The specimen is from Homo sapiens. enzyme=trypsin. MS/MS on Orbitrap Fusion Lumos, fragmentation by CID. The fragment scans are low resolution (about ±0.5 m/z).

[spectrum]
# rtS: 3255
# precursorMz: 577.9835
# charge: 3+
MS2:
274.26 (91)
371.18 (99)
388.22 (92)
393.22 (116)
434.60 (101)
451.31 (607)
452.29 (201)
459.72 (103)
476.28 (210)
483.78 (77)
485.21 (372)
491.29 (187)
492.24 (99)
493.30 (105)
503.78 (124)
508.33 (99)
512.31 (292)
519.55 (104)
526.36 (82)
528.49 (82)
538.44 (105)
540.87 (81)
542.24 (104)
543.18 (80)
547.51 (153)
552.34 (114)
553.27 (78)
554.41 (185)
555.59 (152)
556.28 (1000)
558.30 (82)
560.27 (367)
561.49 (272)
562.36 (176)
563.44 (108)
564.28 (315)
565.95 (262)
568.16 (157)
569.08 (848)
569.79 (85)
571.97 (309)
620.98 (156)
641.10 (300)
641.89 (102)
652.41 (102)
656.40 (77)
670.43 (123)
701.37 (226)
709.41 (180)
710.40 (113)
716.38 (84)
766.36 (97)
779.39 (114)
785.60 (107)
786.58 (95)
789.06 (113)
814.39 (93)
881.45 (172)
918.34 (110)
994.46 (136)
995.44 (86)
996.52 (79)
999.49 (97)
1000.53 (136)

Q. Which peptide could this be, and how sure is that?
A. {"[TMTpro]-EGPLLSDSHVAFR": "confident"}

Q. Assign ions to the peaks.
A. y_3 393.22; b_6 2+ 451.31; y_8 2+ 459.72; b_2 491.29; b_8 2+ 552.34; a_3 560.27; precursor-H2O 3+ 571.97; b_9 2+ 620.98; b_10 2+ 670.43; b_4 701.37; y_6 716.38; b_12 2+ 779.39; b_5 or y_7-NH3 814.39; y_8 918.34

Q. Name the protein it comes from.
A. Nuclear receptor subfamily 2 group C member 1 (NR2C1, P13056), residues 365 to 377.